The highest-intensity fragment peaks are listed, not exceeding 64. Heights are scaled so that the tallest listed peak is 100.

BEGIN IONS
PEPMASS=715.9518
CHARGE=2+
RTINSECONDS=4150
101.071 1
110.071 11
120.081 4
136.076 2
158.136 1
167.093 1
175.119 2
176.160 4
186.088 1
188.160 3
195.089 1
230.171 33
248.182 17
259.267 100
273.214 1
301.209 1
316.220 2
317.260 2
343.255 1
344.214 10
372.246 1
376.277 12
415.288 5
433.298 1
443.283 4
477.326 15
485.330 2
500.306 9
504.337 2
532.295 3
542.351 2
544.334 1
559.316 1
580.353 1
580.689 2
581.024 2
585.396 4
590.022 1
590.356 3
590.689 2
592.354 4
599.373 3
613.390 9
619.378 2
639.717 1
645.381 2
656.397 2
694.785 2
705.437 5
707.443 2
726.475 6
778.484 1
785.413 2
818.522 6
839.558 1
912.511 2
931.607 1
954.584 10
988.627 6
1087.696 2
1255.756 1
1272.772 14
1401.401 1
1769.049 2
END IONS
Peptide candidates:
- (+229.16)-NVGILLDTK(+229.16) (prob. 99%)
Modified residues: a TMT 6/10/11-plex tag on the N-terminus and a TMT 6/10/11-plex tag on K9
Cleavages seen: 8 of 8
Species: Bacillus subtilis
Precursor neutral mass: 1429.889 Da
Residues the ladder does not order: none
Explained peaks:
230.171 whole tag
477.326 y_2
376.277 y_1
344.214 b_1
954.584 b_7
500.306 b_3
613.390 b_4
988.627 y_7
818.522 y_5
726.475 b_5
415.288 a_2
705.437 y_4
592.354 y_3
585.396 a_4
443.283 b_2
1087.696 y_8
316.220 a_1
707.443 precursor-NH3++
839.558 b_6
931.607 y_6

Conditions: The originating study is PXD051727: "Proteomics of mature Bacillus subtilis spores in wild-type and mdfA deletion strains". The sample was prepared from Bacillus subtilis PY79. Digestion was done with trypsin. Instrument of acquisition: Orbitrap Fusion.